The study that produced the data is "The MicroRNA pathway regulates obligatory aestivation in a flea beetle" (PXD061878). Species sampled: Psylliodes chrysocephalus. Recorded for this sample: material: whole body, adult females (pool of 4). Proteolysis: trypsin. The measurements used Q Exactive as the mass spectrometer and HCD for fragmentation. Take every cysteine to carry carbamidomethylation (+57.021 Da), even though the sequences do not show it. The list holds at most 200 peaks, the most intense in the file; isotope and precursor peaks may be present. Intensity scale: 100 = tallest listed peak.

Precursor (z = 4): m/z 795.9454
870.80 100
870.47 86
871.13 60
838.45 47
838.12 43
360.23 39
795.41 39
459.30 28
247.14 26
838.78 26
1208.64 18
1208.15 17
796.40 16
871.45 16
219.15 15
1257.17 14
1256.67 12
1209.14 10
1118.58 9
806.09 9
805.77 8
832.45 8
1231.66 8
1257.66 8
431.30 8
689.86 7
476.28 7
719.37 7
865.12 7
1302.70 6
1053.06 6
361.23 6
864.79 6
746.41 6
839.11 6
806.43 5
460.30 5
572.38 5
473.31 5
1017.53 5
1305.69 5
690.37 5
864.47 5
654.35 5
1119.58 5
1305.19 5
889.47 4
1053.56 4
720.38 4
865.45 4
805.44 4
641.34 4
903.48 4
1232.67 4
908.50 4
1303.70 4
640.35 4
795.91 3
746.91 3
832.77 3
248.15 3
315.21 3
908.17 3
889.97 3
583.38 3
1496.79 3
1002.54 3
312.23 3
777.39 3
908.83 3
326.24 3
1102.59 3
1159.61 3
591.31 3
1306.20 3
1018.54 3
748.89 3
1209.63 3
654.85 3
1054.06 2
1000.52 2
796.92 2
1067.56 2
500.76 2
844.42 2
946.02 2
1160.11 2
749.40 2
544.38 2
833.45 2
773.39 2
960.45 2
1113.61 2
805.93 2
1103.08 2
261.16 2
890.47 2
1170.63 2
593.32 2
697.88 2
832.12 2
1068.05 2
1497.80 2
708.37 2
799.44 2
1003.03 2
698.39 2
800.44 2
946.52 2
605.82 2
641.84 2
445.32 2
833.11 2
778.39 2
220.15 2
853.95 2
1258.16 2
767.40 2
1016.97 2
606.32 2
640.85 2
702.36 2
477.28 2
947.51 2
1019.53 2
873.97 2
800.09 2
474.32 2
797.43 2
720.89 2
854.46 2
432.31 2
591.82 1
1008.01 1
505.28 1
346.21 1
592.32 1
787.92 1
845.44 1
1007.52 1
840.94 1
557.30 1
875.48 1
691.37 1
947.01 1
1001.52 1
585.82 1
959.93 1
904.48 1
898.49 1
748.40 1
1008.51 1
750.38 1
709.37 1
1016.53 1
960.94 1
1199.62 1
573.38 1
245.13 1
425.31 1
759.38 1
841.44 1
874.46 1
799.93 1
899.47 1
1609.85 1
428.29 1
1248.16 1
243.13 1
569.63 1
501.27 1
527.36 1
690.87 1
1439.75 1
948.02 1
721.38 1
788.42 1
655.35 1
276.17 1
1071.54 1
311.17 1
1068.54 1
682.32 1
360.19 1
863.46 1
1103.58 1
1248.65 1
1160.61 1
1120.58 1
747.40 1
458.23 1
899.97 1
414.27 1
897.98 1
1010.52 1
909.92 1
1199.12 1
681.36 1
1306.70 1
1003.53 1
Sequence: FVIVIPPPNVTGSLHLGHALTNAIQDSITR
How sure: confident
Mods: none | Elemental formula: C144H234N40O41 | Calculated monoisotopic mass: 3179.7455 Da | Intensity explained: 70% | Backbone bonds with an ion: 24 of 29 | Protein: Valine--tRNA ligase (PSYICH_LOCUS2540, A0A9P0G7Q9) | Position in protein: 125-154 | Organism: Psylliodes chrysocephalus | Order taken from the database: F1-V2, G12-L14, S27-I28, T29-R30
Annotation:
870.80  y25^3 iso1
870.47  y25^3
871.13  y25^3 iso2
838.45  y24^3 iso1
838.12  y24^3
360.23  b3
459.30  b4
247.14  b2
838.78  y24^3 iso2
1208.64  y23^2 iso1
1208.15  y23^2
219.15  a2
1257.17  y24^2 iso1
1256.67  y24^2
1209.14  y23^2 iso2
1118.58  y10
805.77  y23^3
832.45  y7
1231.66  y11
1257.66  y24^2 iso2
431.30  a4
476.28  y4
719.37  y6
1302.70  y12
1053.06  y20^2
361.23  b3 iso1
460.30  b4 iso1
572.38  b5
1017.53  y9
1305.69  y25^2 iso1
1119.58  y10 iso1
1305.19  y25^2
1053.56  y20^2 iso1
805.44  y15^2
903.48  y8
1232.67  y11 iso1
908.50  y26^3 iso1
1303.70  y12 iso1
248.15  b2 iso1
908.17  y26^3
1496.79  y14
1002.54  y19^2
312.23  int VIV
908.83  y26^3 iso2
326.24  int IVI
1102.59  y21^2
1159.61  y22^2
591.31  y5
1306.20  y25^2 iso2
1018.54  y9 iso1
748.89  y14^2
1054.06  y20^2 iso2
1160.11  y22^2 iso1
749.40  y14^2 iso1
544.38  a5
833.45  y7 iso1
805.93  y15^2 iso1
1003.03  y19^2 iso1
220.15  a2 iso1
1258.16  y24^2 iso3
606.32  int PPPNVT
477.28  y4 iso1
1019.53  y9 iso2
873.97  y16^2
432.31  a4 iso1
904.48  y8 iso1
573.38  b5 iso1
425.31  int VIVI
874.46  y16^2 iso1
1248.16  y24-NH3^2
1439.75  y13
276.17  y2
311.17  int PNV
360.19  y6^2
1160.61  y22^2 iso2
1120.58  y10 iso2
1306.70  y25^2 iso3
1003.53  y19^2 iso2